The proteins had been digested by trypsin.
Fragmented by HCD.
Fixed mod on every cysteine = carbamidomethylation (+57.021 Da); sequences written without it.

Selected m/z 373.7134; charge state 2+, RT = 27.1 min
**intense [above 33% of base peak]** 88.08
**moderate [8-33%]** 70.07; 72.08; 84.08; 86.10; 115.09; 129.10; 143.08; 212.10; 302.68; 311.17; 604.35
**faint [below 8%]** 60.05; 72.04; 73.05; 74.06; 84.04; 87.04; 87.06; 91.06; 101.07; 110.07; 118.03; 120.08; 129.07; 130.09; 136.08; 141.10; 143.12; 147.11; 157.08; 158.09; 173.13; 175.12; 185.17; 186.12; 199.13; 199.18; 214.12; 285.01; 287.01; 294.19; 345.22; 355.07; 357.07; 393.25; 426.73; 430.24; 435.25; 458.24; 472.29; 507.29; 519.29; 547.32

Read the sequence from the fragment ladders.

The precursor ion (m/z 373.7134, charge 2+) has a neutral mass of 745.412 Da.

y series, C-terminal residue first, counted from water plus a proton (19.018):
y1 147.11: +128.09 = K
y3 393.25: +246.14 = a mass that would fit F + V
y4 507.29: +114.04 = N
y5 604.35: +97.06 = P
Gap from the last y ion to MH+: 142.07 = tentatively A + A

Sequence with mass gaps: [142.07 Da]PN[246.14 Da]K.

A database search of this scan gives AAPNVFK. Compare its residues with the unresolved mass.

142.07 Da is AA, whose residues add up to 142.074.
246.14 Da is VF, whose residues add up to 246.137.
Peptide mass: 745.412 Da (calculated).

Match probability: 98%
Peak identities:
147.11 → y1
393.25 → y3
507.29 → y4
604.35 → y5
302.68 → y5++
143.08 → b2
129.10 → y1-H2O
130.09 → y1-NH3
115.09 → a2
311.17 → int(PNV)
458.24 → int(PNVF)
70.07 → imm P
72.08 → imm V
84.08 → imm K-NH3
87.06 → imm N
120.08 → imm F